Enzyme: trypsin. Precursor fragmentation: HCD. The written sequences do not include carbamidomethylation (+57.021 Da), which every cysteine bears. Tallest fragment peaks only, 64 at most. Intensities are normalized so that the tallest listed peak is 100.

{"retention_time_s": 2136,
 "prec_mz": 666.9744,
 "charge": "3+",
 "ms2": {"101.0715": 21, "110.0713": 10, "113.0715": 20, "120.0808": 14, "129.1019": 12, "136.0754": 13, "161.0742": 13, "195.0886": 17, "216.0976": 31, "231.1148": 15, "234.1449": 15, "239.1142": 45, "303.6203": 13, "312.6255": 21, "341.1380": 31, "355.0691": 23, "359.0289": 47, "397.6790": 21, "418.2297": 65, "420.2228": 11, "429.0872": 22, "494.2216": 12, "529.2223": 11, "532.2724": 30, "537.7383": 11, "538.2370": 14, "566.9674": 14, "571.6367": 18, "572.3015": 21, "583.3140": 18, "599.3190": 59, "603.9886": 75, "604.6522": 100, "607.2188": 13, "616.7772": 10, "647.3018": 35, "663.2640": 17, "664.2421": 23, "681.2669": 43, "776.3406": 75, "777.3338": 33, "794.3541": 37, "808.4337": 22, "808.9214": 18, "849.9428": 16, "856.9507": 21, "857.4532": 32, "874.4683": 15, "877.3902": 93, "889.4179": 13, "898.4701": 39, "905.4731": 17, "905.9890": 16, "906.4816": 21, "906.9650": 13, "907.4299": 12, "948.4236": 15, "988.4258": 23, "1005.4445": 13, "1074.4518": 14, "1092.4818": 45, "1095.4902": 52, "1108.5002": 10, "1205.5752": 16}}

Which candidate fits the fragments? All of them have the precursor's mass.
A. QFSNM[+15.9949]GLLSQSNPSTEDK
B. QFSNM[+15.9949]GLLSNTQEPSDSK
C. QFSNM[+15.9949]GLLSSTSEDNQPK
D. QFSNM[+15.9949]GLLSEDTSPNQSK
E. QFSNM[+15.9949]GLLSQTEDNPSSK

(E)
b and y ions that find a matching peak: 7 for A, 8 for B, 6 for C, 7 for D and 12 for E.

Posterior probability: 99%
Assignments: y8 (877.3902); y7 (776.3406); y4 (418.2297); y10 (1092.4818); b6 (681.2669); b7 (794.3541); y6 (647.3018); int(SQ) (216.0976); y5 (532.2724); b6-NH3 (664.2421); y9-NH3 (988.4258); a1 (101.0715); y11 (1205.5752); y2 (234.1449); imm F (120.0808); y10-NH3 2+ (538.2370); y9 (1005.4445); b5-NH3 (607.2188); b8-H2O (889.4179); y9-H2O 2+ (494.2216); b8 (907.4299); y1-H2O (129.1019); y10-H2O 2+ (537.7383)